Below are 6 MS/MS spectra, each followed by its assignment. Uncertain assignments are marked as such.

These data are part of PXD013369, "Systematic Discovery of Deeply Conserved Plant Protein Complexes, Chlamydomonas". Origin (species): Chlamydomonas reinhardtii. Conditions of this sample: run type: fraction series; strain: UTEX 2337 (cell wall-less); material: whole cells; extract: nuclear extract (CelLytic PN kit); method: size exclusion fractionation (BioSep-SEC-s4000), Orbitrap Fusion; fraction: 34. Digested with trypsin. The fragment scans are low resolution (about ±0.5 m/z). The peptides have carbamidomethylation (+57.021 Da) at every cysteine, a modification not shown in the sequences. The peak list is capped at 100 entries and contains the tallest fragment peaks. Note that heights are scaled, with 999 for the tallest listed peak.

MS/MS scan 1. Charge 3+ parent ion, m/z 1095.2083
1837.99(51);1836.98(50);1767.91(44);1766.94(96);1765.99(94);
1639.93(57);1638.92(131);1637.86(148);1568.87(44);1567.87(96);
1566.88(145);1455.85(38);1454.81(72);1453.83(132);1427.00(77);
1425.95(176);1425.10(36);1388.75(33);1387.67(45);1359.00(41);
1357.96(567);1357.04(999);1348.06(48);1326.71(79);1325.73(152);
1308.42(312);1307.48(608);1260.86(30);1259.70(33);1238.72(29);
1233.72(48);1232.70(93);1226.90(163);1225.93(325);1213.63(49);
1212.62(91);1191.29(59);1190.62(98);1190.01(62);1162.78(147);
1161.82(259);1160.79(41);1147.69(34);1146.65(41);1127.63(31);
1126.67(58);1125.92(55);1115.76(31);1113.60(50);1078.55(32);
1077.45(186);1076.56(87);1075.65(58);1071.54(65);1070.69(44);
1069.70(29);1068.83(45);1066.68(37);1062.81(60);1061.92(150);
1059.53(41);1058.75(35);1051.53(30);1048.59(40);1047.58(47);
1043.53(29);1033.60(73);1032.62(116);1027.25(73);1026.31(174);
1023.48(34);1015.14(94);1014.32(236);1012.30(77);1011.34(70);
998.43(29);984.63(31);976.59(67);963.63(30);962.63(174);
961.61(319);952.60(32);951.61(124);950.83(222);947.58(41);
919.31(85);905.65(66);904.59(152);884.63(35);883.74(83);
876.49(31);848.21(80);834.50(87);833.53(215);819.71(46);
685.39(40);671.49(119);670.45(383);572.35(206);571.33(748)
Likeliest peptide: MAGPDVGDQLEVLGALAGAADVAEAGAYVPLADR picked at isotope +1 [very strong]
Formula: C142H228N38O49S; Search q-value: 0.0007; Taxon: Chlamydomonas reinhardtii; Precursor neutral mass: 3282.603 Da (M+1 peak)
Assigned peaks:
- 1357.04: y28 2+ or b29 2+
- 571.33: b6 or y5
- 1307.48: b28 2+
- 670.45: y6
- 1225.93: b27 2+
- 961.61: y9
- 1161.82: b25 2+ or y11
- 833.53: y7
- 1026.31: b22 2+
- 962.63: y9 isotope
- 904.59: y8
- 1325.73: b13
- 1061.92: b23 2+
- 1637.86: b17
- 1566.88: b16
- 1453.83: b15
- 1638.92: b17 isotope
- 671.49: y6 isotope
- 1032.62: y10
- 1766.94: b19 isotope
- 1567.87: b16 isotope
- 1765.99: b19
- 1232.70: y12
- 1212.62: b12
- 834.50: y7 isotope
- 919.31: b20 2+
- 883.74: b19 2+
- 848.21: b18 2+
- 1326.71: b13 isotope
- 1033.60: y10 isotope
- 976.59: b21 2+
- 905.65: y8 isotope
- 1837.99: b20 isotope
- 1113.60: b11
- 1836.98: b20
- 1213.63: b12 isotope
- 1233.72: y12 isotope
- 984.63: b10

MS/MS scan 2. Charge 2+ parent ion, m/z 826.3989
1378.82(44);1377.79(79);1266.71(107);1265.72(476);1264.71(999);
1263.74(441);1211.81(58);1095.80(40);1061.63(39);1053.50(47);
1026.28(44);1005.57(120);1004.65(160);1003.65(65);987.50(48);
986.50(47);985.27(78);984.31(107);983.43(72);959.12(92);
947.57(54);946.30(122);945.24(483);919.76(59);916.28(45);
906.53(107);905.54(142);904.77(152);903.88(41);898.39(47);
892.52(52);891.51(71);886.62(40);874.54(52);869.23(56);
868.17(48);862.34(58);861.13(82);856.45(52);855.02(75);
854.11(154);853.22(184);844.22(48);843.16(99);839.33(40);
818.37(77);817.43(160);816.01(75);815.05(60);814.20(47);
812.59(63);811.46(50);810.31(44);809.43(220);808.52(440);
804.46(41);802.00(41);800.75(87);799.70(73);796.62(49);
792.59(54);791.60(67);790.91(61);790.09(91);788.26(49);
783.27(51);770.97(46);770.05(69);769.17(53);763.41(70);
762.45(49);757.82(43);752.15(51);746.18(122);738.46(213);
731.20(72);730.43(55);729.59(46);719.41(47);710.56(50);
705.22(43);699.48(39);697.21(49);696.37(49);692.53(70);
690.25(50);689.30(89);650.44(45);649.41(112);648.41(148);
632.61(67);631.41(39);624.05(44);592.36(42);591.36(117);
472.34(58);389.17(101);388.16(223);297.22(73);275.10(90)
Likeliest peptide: NCIPNFDAAPYLQK picked at isotope +1 [moderate] / N(deam)CIPNFDAAPYLQK [very weak] / NCIPN(deam)FDAAPYLQK [very weak]
Taxon: Chlamydomonas reinhardtii; Precursor neutral mass: 1650.783 Da (M+1 peak)
Assigned peaks (top candidate):
- 1263.74: y11
- 388.16: b3 or y3
- 648.41: y5
- 746.18: b6
- 275.10: b2 or y2
- 689.30: y12 2+
- 1003.65: b9
- 719.41: y6
- 631.41: y5-NH3

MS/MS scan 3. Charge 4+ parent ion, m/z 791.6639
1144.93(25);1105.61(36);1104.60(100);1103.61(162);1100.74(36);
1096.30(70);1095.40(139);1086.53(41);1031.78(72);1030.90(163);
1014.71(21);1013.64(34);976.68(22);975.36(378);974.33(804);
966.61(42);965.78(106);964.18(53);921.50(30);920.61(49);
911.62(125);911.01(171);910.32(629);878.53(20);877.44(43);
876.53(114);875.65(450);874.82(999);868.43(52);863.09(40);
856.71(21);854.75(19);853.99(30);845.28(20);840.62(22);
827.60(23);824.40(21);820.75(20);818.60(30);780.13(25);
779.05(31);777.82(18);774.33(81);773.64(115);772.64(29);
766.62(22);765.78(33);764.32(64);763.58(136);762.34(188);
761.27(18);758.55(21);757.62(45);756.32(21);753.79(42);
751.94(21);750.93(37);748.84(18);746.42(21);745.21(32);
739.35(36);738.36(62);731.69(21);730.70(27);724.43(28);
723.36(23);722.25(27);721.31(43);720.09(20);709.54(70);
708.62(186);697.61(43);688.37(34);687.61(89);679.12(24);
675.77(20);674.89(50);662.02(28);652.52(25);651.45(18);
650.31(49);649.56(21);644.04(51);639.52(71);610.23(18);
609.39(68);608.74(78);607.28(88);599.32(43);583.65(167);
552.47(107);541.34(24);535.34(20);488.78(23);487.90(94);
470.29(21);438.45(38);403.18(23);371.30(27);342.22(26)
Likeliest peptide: LCEPVYLVEIQAPEQALGGIYSTLNTKR picked at isotope +1 [strong] / LCEPVYLVEIQAPEQALGGIYSTLN(deam)TKR [very weak]
Formula: C141H228N36O44S; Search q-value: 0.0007; Taxon: Chlamydomonas reinhardtii; Precursor neutral mass: 3162.626 Da (M+1 peak)
Assigned peaks (top candidate):
- 874.82: y16 2+
- 974.33: y18 2+ or b8
- 910.32: y17 2+
- 762.34: b6
- 708.62: b12 2+
- 583.65: y16 3+
- 1030.90: y19 2+
- 1103.61: b9
- 1095.40: y20 2+ or y9
- 552.47: b9 2+
- 1104.60: b9 isotope
- 487.90: b8 2+
- 687.61: y19 3+
- 607.28: y17 3+
- 599.32: b5
- 403.18: b3

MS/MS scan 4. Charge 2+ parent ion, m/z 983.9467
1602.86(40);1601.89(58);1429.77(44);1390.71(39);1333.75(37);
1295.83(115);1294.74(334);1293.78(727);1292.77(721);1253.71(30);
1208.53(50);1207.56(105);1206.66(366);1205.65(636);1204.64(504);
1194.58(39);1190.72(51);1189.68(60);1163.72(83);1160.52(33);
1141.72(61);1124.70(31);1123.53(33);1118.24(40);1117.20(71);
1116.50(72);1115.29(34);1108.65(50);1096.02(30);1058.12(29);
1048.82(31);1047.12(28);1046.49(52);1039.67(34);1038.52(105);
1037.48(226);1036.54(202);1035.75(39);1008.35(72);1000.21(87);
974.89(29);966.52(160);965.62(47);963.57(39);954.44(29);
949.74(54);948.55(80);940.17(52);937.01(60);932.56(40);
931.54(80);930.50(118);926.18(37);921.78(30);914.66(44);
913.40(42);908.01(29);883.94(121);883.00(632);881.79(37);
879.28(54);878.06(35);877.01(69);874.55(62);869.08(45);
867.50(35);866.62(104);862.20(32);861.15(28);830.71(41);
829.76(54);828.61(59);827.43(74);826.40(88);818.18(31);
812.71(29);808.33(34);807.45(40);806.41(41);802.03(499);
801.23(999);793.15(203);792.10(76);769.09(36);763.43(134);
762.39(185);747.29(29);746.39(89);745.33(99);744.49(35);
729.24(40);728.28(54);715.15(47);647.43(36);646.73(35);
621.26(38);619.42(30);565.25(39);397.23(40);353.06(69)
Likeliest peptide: AMYPN(deam)GQPAPITCGAFDR [very weak] / AMYPNGQ(deam)PAPITCGAFDR [very weak]
Precursor neutral mass: 1965.879 Da
Assigned peaks (top candidate):
- 801.23: y15 2+
- 883.00: y16 2+
- 1204.64: y11
- 1036.54: y9
- 745.33: b7-H2O
- 826.40: y7
- 948.55: y17 2+
- 1141.72: b11
- 1601.89: y15
- 913.40: b9-H2O
- 1602.86: y15 isotope
- 565.25: y5
- 1123.53: b11-H2O

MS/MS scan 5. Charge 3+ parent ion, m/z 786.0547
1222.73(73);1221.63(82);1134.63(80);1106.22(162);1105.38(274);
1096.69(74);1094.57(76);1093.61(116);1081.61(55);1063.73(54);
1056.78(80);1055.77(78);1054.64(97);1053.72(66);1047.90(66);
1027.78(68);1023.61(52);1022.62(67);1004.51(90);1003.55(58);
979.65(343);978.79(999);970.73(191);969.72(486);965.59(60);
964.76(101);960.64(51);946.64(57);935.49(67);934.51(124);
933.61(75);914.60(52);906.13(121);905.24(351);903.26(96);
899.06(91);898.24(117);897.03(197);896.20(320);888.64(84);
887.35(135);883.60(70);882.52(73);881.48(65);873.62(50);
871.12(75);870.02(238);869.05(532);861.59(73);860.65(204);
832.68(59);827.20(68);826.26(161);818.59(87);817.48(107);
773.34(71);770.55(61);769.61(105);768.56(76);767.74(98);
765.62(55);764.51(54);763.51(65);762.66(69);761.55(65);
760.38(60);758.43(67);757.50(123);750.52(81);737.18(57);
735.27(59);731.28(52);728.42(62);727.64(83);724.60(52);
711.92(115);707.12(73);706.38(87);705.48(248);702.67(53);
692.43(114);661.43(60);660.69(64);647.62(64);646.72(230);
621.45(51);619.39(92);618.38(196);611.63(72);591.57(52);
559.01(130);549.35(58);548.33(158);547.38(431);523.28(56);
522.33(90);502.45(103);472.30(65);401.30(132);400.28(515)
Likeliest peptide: RATYAELESIQCDLSAFPGVK picked at isotope +1 [strong]
Formula: C103H163N27O34S; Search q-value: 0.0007; Taxon: Chlamydomonas reinhardtii; Precursor neutral mass: 2355.142 Da (M+1 peak)
Assigned peaks:
- 978.79: b17 2+
- 400.28: y4
- 969.72: b17-H2O 2+
- 547.38: y5
- 905.24: b16 2+
- 1105.38: b20 2+
- 705.48: y7
- 860.65: b15-H2O 2+
- 618.38: y6
- 826.26: b14 2+
- 548.33: y5 isotope
- 401.30: y4 isotope
- 559.01: b10-H2O 2+
- 934.51: b8
- 1093.61: y10
- 692.43: b6
- 769.61: b13 2+
- 619.39: y6 isotope
- 1004.51: b9-NH3
- 706.38: y7 isotope
- 1221.63: y11
- 1134.63: b10
- 1094.57: y10 isotope
- 933.61: y9
- 1222.73: y11 isotope
- 935.49: b8 isotope
- 1003.55: b9-H2O

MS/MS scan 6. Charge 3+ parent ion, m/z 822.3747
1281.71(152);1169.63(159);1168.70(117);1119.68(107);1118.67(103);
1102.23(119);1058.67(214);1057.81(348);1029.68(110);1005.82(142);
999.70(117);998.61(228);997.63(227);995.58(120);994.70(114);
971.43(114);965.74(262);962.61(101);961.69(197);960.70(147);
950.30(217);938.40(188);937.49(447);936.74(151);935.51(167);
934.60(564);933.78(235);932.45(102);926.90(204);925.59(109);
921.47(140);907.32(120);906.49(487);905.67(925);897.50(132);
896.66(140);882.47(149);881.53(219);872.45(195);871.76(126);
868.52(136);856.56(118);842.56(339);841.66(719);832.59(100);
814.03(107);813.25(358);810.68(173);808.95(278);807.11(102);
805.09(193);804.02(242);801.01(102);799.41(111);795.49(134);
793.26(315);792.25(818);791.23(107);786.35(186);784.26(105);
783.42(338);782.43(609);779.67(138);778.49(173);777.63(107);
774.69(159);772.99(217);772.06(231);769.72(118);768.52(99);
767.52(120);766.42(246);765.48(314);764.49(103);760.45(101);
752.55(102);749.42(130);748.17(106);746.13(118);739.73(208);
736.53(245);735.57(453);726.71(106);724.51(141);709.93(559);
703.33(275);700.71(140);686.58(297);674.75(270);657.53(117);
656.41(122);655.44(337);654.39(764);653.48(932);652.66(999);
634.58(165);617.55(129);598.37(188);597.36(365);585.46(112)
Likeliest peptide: YWGHTMYHYDDLVQGPPAAGGK picked at isotope +2 [strong]
Formula: C113H155N29O32S; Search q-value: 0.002; Taxon: Chlamydomonas reinhardtii; Precursor neutral mass: 2464.102 Da (M+2 peak)
Assigned peaks:
- 905.67: b14 2+
- 792.25: b12 2+
- 841.66: b13 2+
- 782.43: y9
- 735.57: b11 2+
- 597.36: y7
- 1057.81: y20 2+
- 783.42: y9 isotope
- 881.53: y10
- 598.37: y7 isotope
- 882.47: y10 isotope
- 960.70: y18 2+
- 1102.23: b19 2+
- 994.70: y11